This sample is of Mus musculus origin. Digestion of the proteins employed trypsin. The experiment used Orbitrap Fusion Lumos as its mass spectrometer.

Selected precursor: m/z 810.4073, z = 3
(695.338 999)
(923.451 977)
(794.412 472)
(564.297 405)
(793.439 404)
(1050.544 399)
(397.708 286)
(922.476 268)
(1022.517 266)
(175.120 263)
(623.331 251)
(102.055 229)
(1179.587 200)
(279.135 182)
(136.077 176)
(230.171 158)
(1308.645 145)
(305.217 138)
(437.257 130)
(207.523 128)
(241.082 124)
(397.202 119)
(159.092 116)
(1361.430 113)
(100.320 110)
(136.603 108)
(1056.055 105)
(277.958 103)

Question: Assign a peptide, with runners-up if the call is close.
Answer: (tmtpro)-SGDMVEVVEEGAEGLWYVR [almost certain]

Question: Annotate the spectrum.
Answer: imm E = 102.055, imm Y = 136.077, imm W = 159.092, y1 = 175.120, whole tag = 305.217, y3 = 437.257, b3 = 564.297, y4 = 623.331, b4 = 695.338, y6 = 793.439, b5 = 794.412, y7 = 922.476, b6 = 923.451, b7 = 1022.517, y9 = 1050.544, y10 = 1179.587